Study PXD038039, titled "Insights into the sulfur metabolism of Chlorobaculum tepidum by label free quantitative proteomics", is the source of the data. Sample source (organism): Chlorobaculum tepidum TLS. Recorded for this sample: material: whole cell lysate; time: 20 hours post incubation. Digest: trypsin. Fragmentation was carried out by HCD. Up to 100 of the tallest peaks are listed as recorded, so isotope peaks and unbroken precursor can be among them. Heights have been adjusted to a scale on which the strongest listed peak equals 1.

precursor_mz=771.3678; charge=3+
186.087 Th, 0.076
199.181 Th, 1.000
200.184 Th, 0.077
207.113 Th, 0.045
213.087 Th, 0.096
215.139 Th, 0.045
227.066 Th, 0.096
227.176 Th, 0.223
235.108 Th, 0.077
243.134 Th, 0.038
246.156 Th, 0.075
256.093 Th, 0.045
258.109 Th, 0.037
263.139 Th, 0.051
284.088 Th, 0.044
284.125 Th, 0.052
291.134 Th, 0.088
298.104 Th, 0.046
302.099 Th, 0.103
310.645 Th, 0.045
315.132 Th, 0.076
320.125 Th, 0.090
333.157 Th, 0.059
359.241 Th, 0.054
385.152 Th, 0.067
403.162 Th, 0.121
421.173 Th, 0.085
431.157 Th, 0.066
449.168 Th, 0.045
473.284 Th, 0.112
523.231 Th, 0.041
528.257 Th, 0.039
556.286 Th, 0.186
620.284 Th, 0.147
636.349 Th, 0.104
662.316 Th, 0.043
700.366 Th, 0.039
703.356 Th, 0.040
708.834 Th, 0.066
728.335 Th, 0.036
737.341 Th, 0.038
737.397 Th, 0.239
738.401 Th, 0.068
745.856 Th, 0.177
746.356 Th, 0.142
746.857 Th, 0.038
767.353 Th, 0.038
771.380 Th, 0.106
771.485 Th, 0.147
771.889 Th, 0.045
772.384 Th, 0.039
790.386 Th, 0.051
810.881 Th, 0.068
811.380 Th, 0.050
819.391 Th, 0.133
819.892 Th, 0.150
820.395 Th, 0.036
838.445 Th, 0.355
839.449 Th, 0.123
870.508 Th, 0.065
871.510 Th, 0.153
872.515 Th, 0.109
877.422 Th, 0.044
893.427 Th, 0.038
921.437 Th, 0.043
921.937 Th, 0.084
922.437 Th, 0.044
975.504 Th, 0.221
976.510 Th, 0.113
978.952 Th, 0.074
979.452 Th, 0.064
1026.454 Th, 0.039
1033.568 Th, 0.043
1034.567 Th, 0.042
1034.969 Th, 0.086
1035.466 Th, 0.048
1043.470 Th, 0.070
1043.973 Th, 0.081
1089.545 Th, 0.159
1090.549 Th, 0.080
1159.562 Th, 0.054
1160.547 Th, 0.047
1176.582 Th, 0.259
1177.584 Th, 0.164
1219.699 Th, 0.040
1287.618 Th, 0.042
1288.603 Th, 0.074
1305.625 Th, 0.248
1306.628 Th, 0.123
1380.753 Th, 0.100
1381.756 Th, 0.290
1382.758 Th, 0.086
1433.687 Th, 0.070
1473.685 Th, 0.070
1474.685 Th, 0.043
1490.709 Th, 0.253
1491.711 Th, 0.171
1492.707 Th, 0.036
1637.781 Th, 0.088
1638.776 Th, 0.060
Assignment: LIEDGFFGQESNHTTYNLAR, 0.99
Precursor error: -2.3 ppm
Intensity explained: 68%
Backbone bonds with an ion: 16 of 19
Taxon: Chlorobaculum tepidum
Assigned peaks:
- 186.087: GQ internal
- 199.181: a2
- 200.184: a2 M+1
- 215.139: IE-28 internal
- 227.176: b2
- 243.134: IE internal
- 246.156: y2
- 258.109: QE internal
- 284.088: EDG-18 internal
- 302.099: EDG internal
- 315.132: GQE internal
- 320.125: DGF internal
- 333.157: FGQ internal
- 359.241: y3
- 449.168: EDGF internal
- 473.284: y4
- 636.349: y5
- 708.834: y12-17(2+)
- 737.341: y13-17(2+)
- 737.397: y6
- 738.401: y6 M+1
- 745.856: y13(2+)
- 746.356: y13(2+) M+1
- 746.857: y13(2+) M+2
- 810.881: y14-17(2+)
- 811.380: y14-17(2+) M+1
- 819.391: y14(2+)
- 819.892: y14(2+) M+1
- 820.395: y14(2+) M+2
- 838.445: y7
- 839.449: y7 M+1
- 921.437: y16(2+)
- 921.937: y16(2+) M+1
- 922.437: y16(2+) M+2
- 975.504: y8
- 976.510: y8 M+1
- 978.952: y17(2+)
- 979.452: y17(2+) M+1
- 1043.470: y18(2+)
- 1043.973: y18(2+) M+1
- 1089.545: y9
- 1090.549: y9 M+1
- 1159.562: y10-17
- 1176.582: y10
- 1177.584: y10 M+1
- 1287.618: y11-18
- 1288.603: y11-17
- 1305.625: y11
- 1306.628: y11 M+1
- 1433.687: y12
- 1473.685: y13-17
- 1474.685: y13-17 M+1
- 1490.709: y13
- 1491.711: y13 M+1
- 1492.707: y13 M+2
- 1637.781: y14
- 1638.776: y14 M+1